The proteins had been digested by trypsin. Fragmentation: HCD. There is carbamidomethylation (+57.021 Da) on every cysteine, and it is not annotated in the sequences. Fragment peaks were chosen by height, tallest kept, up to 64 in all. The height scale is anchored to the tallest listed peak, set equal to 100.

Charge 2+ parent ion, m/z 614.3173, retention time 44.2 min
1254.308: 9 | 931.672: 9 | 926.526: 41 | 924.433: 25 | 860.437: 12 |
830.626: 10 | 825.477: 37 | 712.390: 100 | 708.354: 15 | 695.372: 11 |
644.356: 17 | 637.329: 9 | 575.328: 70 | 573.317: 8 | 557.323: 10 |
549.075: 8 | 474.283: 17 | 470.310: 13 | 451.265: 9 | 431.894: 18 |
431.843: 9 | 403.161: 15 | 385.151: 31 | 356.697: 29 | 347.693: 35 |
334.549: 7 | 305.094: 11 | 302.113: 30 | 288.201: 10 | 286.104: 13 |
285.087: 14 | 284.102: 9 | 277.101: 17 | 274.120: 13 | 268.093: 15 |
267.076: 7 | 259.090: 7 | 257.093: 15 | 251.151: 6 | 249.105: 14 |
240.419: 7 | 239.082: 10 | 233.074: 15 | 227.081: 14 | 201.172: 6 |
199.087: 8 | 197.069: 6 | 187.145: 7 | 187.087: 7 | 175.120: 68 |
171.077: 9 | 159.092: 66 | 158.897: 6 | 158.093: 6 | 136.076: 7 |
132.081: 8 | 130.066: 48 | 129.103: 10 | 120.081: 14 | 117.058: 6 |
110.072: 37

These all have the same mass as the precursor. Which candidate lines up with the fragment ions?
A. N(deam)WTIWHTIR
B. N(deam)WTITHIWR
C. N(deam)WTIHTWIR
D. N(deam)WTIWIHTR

N(deam)WTIHTWIR, option C. Per candidate, the matched b and y ions number 8 for A, 8 for B, 10 for C and 7 for D.

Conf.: near certain
Marked peaks: y1 (175.120); y2 (288.201); y3 (474.283); y4 (575.328); y5 (712.390); y5^2+ (356.697); y6 (825.477); y7 (926.526); b2 (302.113); b3 (403.161); y1-17 (158.093); y4-18 (557.323); y5-17 (695.372); y5-18^2+ (347.693); b2-18 (284.102); b2-17 (285.087); b3-18 (385.151); a2 (274.120); int(IH) (251.151); H immonium (110.072); W immonium (159.092)